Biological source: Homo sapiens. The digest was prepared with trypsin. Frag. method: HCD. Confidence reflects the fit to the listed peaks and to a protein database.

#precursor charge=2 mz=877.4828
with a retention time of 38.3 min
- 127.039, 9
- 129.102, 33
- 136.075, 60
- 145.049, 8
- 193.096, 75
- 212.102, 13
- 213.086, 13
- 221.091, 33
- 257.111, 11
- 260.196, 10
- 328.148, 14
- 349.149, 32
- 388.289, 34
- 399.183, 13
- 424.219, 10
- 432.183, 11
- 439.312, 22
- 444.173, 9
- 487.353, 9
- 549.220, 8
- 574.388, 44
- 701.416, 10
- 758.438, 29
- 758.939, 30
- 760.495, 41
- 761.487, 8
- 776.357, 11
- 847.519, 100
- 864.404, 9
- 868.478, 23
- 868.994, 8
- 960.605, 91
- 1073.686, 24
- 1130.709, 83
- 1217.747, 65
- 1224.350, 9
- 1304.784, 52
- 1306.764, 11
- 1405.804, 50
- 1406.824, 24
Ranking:
1) GYQTSSGLISSVSVKLK | very strong
Modified residues: none | Calculated mass: 1752.9622 Da | Error: -6.3 ppm | Explained intensity: 73% | Protein match: P2X purinoceptor 1 (P2RX1, P51575) | Taxon: Homo sapiens | Observed mass: 1752.951 Da | Order not fixed by the main ion series: G1-Y2, T4-S5, S11-V12, L16-K17
Assignments: 129.102 [y1-H2O]; 136.075 [Imm-Y]; 193.096 [a2]; 221.091 [b2]; 260.196 [y2]; 349.149 [b3]; 388.289 [y3]; 432.183 [b4-H2O]; 487.353 [y4]; 574.388 [y5]; 758.438 [y15-H2O(2+)]; 758.939 [y15-H2O(2+) isotope]; 760.495 [y7]; 776.357 [b8-H2O]; 847.519 [y8]; 868.478 [p-H2O(2+)]; 960.605 [y9]; 1073.686 [y10]; 1130.709 [y11]; 1217.747 [y12]